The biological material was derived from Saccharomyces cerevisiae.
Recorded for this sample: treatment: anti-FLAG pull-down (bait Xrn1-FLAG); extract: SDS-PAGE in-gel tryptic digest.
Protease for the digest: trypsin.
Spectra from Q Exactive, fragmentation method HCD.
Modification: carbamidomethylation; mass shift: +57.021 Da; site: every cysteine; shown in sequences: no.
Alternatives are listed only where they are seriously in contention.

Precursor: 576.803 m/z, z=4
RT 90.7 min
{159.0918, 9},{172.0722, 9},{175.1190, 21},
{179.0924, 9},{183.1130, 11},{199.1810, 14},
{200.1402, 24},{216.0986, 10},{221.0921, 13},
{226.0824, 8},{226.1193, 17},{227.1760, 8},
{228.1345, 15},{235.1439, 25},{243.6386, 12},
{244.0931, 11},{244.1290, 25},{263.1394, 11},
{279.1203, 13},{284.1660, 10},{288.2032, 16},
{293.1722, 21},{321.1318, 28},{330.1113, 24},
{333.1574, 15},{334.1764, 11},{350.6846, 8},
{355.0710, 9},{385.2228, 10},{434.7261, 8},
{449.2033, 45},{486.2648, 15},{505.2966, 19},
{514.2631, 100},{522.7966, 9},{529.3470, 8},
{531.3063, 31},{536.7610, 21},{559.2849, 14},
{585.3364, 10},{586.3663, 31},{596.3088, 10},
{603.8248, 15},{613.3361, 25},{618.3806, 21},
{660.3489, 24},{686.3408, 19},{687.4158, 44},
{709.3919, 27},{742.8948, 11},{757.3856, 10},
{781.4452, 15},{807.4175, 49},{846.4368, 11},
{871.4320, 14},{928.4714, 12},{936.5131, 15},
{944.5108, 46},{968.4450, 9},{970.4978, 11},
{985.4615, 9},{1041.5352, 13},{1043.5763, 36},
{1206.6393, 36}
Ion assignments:
VSG-H2O internal	226.1193
VSG internal	244.1290
b6(2+)	350.6846
b3	385.2228
a4	486.2648
y4	505.2966
b4	514.2631
a5	585.3364
b5-NH3	596.3088
y9(2+)	603.8248
b5	613.3361
y5	618.3806
b7	757.3856
y6	781.4452
y14(2+)	846.4368
b8	871.4320
y7	944.5108
b9-NH3	968.4450
b9	985.4615
y8	1043.5763
y9	1206.6393
Top hit: LRDEVSGNNLYVYYIETKK
Certainty: 99%
Modifications: none; Calculated monoisotopic mass: 2303.1798 Da; Stretches of unproven order: L1-D3, E16-K19